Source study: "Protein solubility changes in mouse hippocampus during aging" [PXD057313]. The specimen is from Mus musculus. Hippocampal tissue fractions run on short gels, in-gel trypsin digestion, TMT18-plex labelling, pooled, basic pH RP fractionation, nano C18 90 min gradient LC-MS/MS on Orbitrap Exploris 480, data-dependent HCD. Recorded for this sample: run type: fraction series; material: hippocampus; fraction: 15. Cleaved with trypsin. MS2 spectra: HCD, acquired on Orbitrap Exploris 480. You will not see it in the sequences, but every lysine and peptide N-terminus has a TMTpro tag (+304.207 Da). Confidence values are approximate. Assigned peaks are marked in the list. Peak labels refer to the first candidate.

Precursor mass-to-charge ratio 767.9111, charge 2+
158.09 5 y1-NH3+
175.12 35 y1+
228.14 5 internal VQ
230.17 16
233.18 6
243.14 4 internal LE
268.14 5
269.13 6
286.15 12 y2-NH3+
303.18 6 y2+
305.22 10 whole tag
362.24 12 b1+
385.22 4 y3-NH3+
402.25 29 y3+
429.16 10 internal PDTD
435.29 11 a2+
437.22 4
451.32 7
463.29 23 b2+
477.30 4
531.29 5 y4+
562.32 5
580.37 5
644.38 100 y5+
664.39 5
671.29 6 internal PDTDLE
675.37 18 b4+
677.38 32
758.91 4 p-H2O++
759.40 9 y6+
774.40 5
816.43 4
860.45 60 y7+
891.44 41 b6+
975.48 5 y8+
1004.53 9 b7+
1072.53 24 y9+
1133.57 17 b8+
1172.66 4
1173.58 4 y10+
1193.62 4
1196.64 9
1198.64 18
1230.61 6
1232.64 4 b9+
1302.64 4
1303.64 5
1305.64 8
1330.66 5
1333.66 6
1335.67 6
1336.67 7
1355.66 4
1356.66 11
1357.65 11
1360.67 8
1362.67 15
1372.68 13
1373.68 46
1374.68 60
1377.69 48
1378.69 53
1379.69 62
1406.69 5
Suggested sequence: GTPDTDLEVQR
Confidence: confident, 99%
Formula: C58[13C]7H108N16[15N]2O24
Calculated monoisotopic mass: 1533.7959 Da
Mass error: +7.6 ppm
Share of listed intensity explained: 48%
Bond coverage: 10 of 10
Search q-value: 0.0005
Taxon: Mus musculus
Observed mass: 1533.808 Da